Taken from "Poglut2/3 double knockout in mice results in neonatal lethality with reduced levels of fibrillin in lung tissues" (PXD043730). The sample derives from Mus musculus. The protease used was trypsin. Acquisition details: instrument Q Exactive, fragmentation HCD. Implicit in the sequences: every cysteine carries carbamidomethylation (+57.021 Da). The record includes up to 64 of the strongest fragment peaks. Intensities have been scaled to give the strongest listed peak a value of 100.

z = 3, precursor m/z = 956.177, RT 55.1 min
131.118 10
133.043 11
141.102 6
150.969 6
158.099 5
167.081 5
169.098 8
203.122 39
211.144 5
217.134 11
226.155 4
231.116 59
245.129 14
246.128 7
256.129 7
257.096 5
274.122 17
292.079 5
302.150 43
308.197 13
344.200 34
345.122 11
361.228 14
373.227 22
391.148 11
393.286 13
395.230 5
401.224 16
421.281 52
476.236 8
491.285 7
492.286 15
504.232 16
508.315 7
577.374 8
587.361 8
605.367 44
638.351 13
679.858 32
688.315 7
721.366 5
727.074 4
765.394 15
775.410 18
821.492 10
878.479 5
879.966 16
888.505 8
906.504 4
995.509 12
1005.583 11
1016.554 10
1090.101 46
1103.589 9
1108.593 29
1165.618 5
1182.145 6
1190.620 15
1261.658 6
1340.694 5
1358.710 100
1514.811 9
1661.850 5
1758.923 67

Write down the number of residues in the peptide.
The peptide is 28 residues long.

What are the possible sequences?
MVLCPSPPLIPFGVPASSGALHFGSTVK
P(correct): 0.99

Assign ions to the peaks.
133.043 (imm C(cam)), 141.102 (PA-CO internal), 169.098 (PA internal), 203.122 (a2), 211.144 (PL internal), 217.134 (PF-CO internal), 231.116 (b2), 245.129 (PF internal), 246.128 (LC-CO internal), 256.129 (PAS internal), 274.122 (LC internal), 302.150 (PFG internal), 308.197 (PPL internal), 344.200 (b3), 345.122 (CPS internal), 395.230 (SPPL internal), 421.281 (PPLI internal), 476.236 (a4), 491.285 (y5), 492.286 (PSPPL internal), 504.232 (b4), 605.367 (PSPPLI internal), 638.351 (y6), 679.858 (y14^2), 688.315 (b6), 775.410 (y7), 879.966 (y18^2), 888.505 (y8), 995.509 (b9), 1016.554 (y10), 1090.101 (y22^2), 1103.589 (y11), 1108.593 (b10), 1182.145 (y24^2), 1190.620 (y12), 1261.658 (y13), 1340.694 (y14-H2O), 1358.710 (y14), 1514.811 (y16), 1758.923 (y18)

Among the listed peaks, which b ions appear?
b2, b3, b4, b6, b9 and b10.

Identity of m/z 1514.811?
Ion y16 is the peak at m/z 1514.811: the last 16 residues (GVPASSGALHFGSTVK), charge 1+.

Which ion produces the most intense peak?
m/z 1358.710 corresponds to y14, i.e. the last 14 residues (PASSGALHFGSTVK), charge 1+.

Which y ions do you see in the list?
y5, y6, y7, y8, y10, y11, y12, y13, y14, y16, y18, y22 and y24.